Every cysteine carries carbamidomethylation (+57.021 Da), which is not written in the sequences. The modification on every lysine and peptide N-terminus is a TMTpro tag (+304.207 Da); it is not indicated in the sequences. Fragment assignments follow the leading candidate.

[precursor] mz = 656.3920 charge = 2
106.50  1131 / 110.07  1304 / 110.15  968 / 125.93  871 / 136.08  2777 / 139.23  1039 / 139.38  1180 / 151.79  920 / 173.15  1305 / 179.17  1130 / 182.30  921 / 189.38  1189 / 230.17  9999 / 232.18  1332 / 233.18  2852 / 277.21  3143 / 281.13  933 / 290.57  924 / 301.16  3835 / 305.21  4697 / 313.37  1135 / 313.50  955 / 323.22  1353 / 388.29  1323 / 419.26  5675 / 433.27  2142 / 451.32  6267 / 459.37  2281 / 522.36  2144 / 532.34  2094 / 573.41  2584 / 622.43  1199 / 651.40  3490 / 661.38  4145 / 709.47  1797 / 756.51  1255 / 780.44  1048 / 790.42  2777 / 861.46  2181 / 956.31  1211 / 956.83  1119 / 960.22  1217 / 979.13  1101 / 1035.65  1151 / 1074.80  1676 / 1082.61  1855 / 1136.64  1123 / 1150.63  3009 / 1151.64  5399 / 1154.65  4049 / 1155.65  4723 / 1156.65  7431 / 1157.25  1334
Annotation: cleaved tag (305.21); b2 (433.27); y1 (451.32); y2 (522.36); y3 (651.40); b4 (661.38); b5 (790.42); b6 (861.46)
ID: AGLDEAK
Match probability: 90%
Calculated monoisotopic mass: 1310.7691 Da
Mass error: +0.3 ppm
Explained intensity: 22%
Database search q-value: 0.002
Order not shown by the fragments: A1-G2, L3-D4

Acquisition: Sample: Homo sapiens. Urea lysis, reduction/alkylation, Lys-C digestion, TMTpro 16-plex labelling, pooling, high-pH reversed-phase fractionation into 24 concatenated fractions; nanoLC C18 120-min gradient, Q Exactive HF-X, top-20 DDA. Sample conditions: run type: fraction series; extract: whole proteome (no phospho-enrichment); tmt channels: vehicle (DMSO) or ALK inhibitor (AL1), monoculture or coculture with fibroblasts, 4 replicates each; fraction: 11. Fragmentation type: HCD.